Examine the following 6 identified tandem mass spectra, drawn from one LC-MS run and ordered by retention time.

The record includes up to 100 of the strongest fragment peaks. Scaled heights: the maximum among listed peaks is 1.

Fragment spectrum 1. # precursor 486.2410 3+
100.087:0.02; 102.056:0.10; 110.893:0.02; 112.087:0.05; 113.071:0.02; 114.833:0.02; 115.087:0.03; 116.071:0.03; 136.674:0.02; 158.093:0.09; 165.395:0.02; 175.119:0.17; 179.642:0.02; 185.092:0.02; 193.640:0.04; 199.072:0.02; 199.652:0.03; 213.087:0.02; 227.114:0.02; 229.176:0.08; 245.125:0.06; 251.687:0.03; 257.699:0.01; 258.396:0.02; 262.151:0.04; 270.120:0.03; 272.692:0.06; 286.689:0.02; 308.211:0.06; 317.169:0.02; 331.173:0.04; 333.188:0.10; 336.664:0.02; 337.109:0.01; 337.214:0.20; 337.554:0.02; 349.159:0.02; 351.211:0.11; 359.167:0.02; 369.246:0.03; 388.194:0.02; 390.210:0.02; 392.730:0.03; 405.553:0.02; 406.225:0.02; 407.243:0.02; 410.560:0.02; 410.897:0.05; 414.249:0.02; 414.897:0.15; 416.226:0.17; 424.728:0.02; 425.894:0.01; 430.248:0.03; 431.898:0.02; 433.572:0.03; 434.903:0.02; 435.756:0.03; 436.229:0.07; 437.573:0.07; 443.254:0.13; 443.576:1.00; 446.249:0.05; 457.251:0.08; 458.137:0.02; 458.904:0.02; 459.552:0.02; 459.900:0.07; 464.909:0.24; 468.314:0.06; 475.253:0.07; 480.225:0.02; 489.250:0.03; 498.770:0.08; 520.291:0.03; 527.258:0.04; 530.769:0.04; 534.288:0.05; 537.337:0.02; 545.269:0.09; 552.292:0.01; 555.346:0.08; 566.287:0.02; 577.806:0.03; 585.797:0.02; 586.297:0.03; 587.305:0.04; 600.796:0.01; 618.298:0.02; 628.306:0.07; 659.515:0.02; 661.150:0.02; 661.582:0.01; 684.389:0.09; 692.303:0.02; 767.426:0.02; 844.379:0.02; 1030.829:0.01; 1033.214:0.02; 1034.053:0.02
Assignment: [TMT6plex]-RVSEM[Oxidation]EM[Oxidation]ASR (confidence 99%)
Taxon: Mus musculus
Matched peaks: 102.056 immonium E, 112.087 immonium R-NH3, 158.093 y1-NH3, 175.119 y1, 193.640 b1^2+, 245.125 y2-NH3, 262.151 y2, 286.689 b3^2+, 333.188 y3, 351.211 b4^2+, 416.226 y4-CH4SO, 424.728 b5^2+, 464.909 parent-CH4SO^3+, 468.314 b2-NH3, 480.225 y4, 489.250 b6^2+, 545.269 y5-CH4SO, 555.346 b3-NH3, 684.389 b4-NH3, 692.303 y6-CH4SO

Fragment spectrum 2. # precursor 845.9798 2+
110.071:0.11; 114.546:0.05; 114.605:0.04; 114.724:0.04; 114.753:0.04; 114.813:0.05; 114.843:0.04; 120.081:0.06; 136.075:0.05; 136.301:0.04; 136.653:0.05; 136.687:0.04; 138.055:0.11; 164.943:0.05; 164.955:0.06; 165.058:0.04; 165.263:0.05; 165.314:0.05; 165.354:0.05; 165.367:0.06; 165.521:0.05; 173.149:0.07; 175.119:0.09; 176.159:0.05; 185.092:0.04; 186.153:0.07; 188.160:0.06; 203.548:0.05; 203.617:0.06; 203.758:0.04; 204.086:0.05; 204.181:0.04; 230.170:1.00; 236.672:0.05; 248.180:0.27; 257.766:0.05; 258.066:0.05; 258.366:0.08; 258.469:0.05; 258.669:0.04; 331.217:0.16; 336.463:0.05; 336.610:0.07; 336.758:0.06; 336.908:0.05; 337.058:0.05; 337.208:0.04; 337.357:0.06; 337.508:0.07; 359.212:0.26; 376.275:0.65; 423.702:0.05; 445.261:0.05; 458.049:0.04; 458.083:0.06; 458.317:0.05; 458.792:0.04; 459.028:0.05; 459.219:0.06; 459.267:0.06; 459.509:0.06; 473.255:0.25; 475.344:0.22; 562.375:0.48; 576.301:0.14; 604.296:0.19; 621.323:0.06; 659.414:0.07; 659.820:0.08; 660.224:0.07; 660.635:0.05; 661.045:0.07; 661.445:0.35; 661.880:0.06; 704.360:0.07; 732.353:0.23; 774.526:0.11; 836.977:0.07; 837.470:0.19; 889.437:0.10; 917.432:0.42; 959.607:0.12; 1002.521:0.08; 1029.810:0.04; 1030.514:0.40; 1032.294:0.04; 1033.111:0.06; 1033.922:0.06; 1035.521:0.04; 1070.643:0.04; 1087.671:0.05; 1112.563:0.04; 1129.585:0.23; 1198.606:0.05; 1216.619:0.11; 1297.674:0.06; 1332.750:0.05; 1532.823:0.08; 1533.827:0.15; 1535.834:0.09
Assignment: [TMT6plex]-ENMQNAIVSVK[TMT6plex] (confidence 99%)
Taxon: Mus musculus
Matched peaks: 230.170 whole tag, 331.217 a1, 359.212 b1, 376.275 y1, 445.261 a2, 458.317 y2-NH3, 473.255 b2, 475.344 y2, 562.375 y3, 576.301 a3, 604.296 b3, 661.445 y4, 704.360 a4, 732.353 b4, 774.526 y5, 836.977 parent-H2O^2+, 837.470 parent-NH3^2+, 889.437 a6, 917.432 b6, 959.607 y7, 1002.521 a7, 1030.514 b7, 1070.643 y8-NH3, 1087.671 y8, 1112.563 b8-NH3, 1129.585 b8, 1198.606 b9-H2O, 1216.619 b9, 1297.674 b10-H2O, 1332.750 y10

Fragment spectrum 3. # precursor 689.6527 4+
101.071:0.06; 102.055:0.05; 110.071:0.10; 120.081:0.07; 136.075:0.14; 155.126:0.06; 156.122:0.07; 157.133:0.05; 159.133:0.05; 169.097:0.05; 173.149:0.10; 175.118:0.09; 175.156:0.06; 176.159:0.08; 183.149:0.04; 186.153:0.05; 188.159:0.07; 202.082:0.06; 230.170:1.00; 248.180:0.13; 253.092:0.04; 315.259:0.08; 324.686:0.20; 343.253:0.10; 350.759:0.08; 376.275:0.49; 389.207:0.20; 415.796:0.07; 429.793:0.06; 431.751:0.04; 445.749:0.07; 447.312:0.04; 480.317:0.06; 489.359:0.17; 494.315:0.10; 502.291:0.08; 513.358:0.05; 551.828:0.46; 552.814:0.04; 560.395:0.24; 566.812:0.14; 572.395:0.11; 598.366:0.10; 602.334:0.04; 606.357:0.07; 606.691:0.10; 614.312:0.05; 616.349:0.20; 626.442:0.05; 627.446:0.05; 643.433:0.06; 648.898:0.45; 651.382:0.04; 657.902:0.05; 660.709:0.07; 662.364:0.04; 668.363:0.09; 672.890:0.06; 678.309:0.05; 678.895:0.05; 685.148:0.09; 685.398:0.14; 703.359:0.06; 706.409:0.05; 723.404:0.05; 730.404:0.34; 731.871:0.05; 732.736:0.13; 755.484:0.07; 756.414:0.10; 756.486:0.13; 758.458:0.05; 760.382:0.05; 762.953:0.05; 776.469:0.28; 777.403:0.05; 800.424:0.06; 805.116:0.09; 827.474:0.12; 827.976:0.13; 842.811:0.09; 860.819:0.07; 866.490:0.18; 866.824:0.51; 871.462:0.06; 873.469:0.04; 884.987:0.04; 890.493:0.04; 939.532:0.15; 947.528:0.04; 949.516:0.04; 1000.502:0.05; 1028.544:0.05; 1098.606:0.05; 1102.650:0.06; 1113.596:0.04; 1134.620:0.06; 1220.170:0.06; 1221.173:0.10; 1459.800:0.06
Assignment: [TMT6plex]-LK[TMT6plex]GTEDELDK[TMT6plex]YSEALK[TMT6plex] (confidence 99%)
Matched peaks: 102.055 immonium E, 136.075 immonium Y, 230.170 whole tag, 315.259 a1, 343.253 b1, 350.759 b2^2+, 376.275 y1, 429.793 b4^2+, 489.359 y2, 494.315 b5^2+, 551.828 b6^2+, 560.395 y3, 606.357 b10^3+, 606.691 b10^3+ isotope, 616.349 b7^2+, 648.898 y7^2+, 660.709 b11^3+, 672.890 b8^2+, 685.148 parent-H2O^4+, 685.398 parent-NH3^4+, 706.409 y8^2+, 730.404 b9^2+, 732.736 b13^3+, 756.414 b14^3+, 758.458 y5-H2O, 762.953 y9^2+, 776.469 y5, 805.116 y15^3+, 827.474 y10^2+, 827.976 y10^2+ isotope, 884.987 y11^2+, 939.532 y6, 949.516 y12^2+, 1028.544 y14^2+, 1098.606 b13^2+, 1102.650 b6, 1459.800 b9

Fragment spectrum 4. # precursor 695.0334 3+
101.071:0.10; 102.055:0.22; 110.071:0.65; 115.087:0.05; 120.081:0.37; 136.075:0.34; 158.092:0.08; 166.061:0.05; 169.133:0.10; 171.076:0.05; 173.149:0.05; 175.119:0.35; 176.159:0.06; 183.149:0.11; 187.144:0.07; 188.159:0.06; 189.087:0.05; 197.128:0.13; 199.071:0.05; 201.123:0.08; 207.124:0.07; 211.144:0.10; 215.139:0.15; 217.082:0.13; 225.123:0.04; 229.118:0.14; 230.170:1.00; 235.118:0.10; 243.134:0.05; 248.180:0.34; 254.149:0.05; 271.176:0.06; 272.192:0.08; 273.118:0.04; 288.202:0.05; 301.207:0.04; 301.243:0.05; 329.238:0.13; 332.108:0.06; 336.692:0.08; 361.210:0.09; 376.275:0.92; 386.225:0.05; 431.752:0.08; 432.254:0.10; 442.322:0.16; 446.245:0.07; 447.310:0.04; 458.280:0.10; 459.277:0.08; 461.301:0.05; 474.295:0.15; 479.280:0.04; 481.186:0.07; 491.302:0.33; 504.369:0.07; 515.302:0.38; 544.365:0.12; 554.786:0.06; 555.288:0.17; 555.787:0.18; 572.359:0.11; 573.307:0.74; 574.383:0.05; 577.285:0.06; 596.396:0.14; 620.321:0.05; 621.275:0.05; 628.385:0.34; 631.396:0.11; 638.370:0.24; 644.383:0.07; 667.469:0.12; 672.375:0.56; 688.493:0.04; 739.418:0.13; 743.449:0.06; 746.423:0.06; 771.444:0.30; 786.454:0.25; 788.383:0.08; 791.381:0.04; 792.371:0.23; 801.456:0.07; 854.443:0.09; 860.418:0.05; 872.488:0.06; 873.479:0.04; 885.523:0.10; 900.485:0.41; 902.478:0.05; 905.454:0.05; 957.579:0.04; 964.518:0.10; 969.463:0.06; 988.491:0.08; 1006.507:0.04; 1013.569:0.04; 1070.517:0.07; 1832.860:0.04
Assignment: [TMT6plex]-MIPC[Carbamidomethyl]EHEDLLNITLR (confidence 90%)
Taxon: Mus musculus
Matched peaks: 102.055 immonium E, 110.071 immonium H, 158.092 y1-NH3, 175.119 y1, 230.170 whole tag, 271.176 y2-NH3, 288.202 y2, 361.210 b1, 474.295 b2, 621.275 b8^2+, 791.381 b11^2+, 860.418 b5

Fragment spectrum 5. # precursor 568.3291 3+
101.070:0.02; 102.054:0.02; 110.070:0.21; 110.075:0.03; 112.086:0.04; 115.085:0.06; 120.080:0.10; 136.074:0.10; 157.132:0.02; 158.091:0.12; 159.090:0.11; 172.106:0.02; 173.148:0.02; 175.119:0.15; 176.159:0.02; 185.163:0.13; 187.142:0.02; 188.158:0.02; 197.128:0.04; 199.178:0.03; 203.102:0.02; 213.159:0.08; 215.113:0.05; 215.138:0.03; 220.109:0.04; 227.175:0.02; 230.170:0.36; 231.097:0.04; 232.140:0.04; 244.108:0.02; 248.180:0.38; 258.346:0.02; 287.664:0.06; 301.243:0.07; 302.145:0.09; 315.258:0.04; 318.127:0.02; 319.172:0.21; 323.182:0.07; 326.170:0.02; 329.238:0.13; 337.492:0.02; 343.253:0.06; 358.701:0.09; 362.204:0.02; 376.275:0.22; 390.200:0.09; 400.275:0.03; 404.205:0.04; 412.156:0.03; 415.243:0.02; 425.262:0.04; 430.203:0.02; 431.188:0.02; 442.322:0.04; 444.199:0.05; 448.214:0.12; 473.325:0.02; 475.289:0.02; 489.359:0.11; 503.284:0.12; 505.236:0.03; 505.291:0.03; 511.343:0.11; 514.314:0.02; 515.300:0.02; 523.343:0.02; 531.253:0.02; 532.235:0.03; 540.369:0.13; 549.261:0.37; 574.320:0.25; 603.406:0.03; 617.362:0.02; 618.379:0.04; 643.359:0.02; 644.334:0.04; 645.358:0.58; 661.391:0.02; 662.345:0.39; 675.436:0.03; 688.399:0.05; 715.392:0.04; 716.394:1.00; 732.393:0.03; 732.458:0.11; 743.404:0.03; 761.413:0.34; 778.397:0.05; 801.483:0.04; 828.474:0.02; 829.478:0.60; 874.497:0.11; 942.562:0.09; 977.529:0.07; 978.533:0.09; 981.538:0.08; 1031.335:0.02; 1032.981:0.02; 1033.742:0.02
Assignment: [TMT6plex]-C[Carbamidomethyl]LAAALIVLTESGR (confidence 99%)
Taxon: Mus musculus
Matched peaks: 102.054 immonium E, 112.086 immonium R-NH3, 158.091 y1-NH3, 175.119 y1, 185.163 int(IV-CO), 187.142 int(LT-CO), 197.128 int(LT-H2O), 199.178 int(LI-CO), 203.102 int(TE-CO), 213.159 int(IV), 215.113 y2-NH3, 215.138 int(LT), 227.175 int(LI), 230.170 whole tag, 231.097 int(TE), 232.140 y2, 302.145 y3-NH3, 318.127 int(TES), 319.172 y3, 362.204 a1, 390.200 b1, 430.203 y4-H2O, 431.188 y4-NH3, 448.214 y4, 475.289 a2, 503.284 b2, 531.253 y5-H2O, 532.235 y5-NH3, 549.261 y5, 574.320 b3, 617.362 a4, 644.334 y6-H2O, 645.358 b4, 662.345 y6, 688.399 a5, 716.394 b5, 743.404 y7-H2O, 761.413 y7, 801.483 a6, 829.478 b6, 874.497 y8, 942.562 b7

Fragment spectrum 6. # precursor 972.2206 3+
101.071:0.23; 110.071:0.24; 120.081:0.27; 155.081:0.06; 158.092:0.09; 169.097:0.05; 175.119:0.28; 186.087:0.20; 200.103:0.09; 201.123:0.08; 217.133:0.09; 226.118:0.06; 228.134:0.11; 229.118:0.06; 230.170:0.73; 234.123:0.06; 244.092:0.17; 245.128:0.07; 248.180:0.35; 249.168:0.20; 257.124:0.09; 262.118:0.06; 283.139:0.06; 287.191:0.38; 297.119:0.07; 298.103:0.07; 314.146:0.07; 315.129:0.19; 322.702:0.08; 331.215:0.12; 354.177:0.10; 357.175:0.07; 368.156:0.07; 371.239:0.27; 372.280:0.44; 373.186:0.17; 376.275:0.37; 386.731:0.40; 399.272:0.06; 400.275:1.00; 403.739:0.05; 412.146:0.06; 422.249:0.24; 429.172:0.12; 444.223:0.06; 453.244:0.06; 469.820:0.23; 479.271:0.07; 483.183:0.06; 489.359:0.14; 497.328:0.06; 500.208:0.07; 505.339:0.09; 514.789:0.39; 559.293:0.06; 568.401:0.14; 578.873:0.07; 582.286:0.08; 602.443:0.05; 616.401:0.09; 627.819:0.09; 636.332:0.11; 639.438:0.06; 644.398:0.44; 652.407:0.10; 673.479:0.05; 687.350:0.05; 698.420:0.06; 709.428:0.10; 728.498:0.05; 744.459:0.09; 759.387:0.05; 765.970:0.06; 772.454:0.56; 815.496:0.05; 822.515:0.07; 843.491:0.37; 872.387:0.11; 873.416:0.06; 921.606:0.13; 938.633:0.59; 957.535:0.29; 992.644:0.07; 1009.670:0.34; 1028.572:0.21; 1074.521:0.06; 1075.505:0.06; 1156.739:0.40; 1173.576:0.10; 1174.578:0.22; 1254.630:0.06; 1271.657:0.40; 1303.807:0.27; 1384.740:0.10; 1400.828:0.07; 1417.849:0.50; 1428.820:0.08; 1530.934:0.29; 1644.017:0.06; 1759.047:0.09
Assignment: [TMT6plex]-GLPFQANAQDIINFFAPLK[TMT6plex]PVR (confidence 90%)
Taxon: Mus musculus
Matched peaks: 101.071 immonium Q, 120.081 immonium F, 158.092 y1-NH3, 169.097 int(AP), 175.119 y1, 186.087 int(AN), 200.103 int(QA), 201.123 int(DI-CO), 217.133 int(PF-CO), 228.134 int(IN), 229.118 int(DI), 230.170 whole tag, 234.123 int(NF-CO), 244.092 int(QD), 245.128 int(PF), 257.124 int(ANA), 262.118 int(NF), 287.191 b1, 314.146 int(QAN), 315.129 int(AQD), 357.175 int(QDI), 371.239 y3, 372.280 a2, 373.186 int(PFQ), 400.275 b2, 429.172 int(NAQD), 444.223 int(PFQA), 469.820 y6^2+, 497.328 b3, 505.339 y7^2+, 568.401 int(PLK[TMT6plex]), 578.873 y8^2+, 616.401 a4, 639.438 int(APLK[TMT6plex]), 644.398 b4, 652.407 y9^2+, 709.428 y10^2+, 728.498 y4, 744.459 a5, 765.970 y11^2+, 772.454 b5, 815.496 a6, 822.515 y12^2+, 843.491 b6, 921.606 y6-NH3, 938.633 y6, 957.535 b7, 992.644 y7-NH3, 1009.670 y7, 1028.572 b8, 1156.739 y8, 1254.630 b10-NH3, 1271.657 b10, 1303.807 y9, 1384.740 b11, 1400.828 y10-NH3, 1417.849 y10, 1530.934 y11, 1644.017 y12, 1759.047 y13

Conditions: The analysed material came from Mus musculus. Lysis in urea, Lys-C/trypsin digestion, TMT10plex labelling, pooled, basic pH reverse-phase fractionation into 18 fractions, nanoLC-MS/MS on Q Exactive Plus, data-dependent acquisition. Recorded for this sample: material: primary lung fibroblasts; tmt channels: control, hypoosmotic, hyperosmotic, low temperature, high temperature (duplicates) mixed in one run. The sample was digested using trypsin. Note that fragmentation was by HCD.